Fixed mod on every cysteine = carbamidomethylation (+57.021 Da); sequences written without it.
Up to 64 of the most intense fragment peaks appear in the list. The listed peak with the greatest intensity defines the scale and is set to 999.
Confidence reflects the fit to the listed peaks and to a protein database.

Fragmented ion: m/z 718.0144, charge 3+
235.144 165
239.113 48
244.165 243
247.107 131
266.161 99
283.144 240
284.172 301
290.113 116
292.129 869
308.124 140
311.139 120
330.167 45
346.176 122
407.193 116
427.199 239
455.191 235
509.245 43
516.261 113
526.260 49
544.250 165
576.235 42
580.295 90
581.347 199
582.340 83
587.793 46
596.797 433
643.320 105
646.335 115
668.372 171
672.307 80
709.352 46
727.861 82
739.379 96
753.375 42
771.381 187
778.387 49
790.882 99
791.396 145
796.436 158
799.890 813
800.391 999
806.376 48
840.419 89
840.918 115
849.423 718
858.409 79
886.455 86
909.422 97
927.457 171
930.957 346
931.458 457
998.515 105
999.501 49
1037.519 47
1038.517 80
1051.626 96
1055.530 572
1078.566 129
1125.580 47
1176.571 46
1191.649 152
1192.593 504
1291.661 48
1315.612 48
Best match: SGFYVGSYVHGAMQSPSLHK, 99%
PTMs: none
Elemental formula: C97H142N26O28S
Calculated mass: 2151.0208 Da
Precursor error: +0.3 ppm
Share of listed intensity explained: 76%
Bond coverage: 14 of 19
Source protein: Elongation factor Ts, mitochondrial (TSFM, P43897)
Position in protein: 209-228
Taxon: Homo sapiens
Fragment annotation: 266.161 (y2-H2O), 283.144 (int FY-CO), 284.172 (y2), 290.113 (int GSY-H2O), 292.129 (b3), 308.124 (int GSY), 311.139 (int FY), 407.193 (int YVGS), 427.199 (a4), 455.191 (b4), 581.347 (y5), 587.793 (y11-H2O++), 596.797 (y11++), 646.335 (y12++), 668.372 (y6), 727.861 (y13++), 771.381 (y14++), 790.882 (y15-H2O++), 796.436 (y7), 799.890 (y15++), 800.391 (y15++ M+1), 840.419 (y16-H2O++), 840.918 (y16-NH3++), 849.423 (y16++), 927.457 (y8), 930.957 (y17++), 931.458 (y17++ M+1), 998.515 (y9), 1037.519 (y10-H2O), 1038.517 (y10-NH3), 1055.530 (y10), 1192.593 (y11), 1291.661 (y12)

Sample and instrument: The sample comes from Homo sapiens. Experimental condition: run type: fraction series; strain: Hep3B; material: cells; health: hepatocellular carcinoma; method: Q Exactive, data-dependent LC-MS/MS; fraction: fraction 14. Fragment ions were generated by HCD.